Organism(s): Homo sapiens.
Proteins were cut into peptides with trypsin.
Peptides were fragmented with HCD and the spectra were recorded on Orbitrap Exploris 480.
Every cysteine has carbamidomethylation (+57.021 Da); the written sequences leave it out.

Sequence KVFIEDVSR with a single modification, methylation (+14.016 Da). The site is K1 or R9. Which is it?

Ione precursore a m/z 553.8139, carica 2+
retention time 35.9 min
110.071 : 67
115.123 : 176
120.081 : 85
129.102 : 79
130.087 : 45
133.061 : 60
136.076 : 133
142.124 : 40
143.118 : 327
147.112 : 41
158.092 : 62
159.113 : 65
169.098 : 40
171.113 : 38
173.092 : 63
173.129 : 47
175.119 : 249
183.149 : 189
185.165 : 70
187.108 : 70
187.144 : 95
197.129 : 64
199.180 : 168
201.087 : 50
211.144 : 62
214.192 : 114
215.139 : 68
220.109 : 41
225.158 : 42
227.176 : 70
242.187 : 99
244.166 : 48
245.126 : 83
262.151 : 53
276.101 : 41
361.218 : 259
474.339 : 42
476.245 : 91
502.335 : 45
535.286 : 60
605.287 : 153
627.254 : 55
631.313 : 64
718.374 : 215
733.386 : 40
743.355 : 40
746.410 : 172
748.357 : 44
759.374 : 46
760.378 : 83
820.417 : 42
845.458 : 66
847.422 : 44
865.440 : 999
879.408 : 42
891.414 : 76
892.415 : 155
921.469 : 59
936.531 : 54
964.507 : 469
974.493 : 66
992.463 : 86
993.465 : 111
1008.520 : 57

K[Methyl]VFIEDVSR, with K1 as the site. Supporting ion data: y3+ at 361.218, y7+ at 865.440 and y8+ at 964.507. Fit: K1, not R9.

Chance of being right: 90%
Fragment matches: y1+ = 175.119 | y2+ = 262.151 | y3+ = 361.218 | y4+ = 476.245 | y5+ = 605.287 | y6+ = 718.374 | y7+ = 865.440 | y8+ = 964.507 | b2+ = 242.187 | b4+ = 502.335 | b6+ = 746.410 | y1-NH3+ = 158.092 | y2-NH3+ = 245.126 | y7-H2O+ = 847.422 | b2-NH3+ = 225.158 | a1+ = 115.123 | a2+ = 214.192 | internal-VS-CO = 159.113 | internal-VS-H2O = 169.098 | internal-VS = 187.108 | imm(F) = 120.081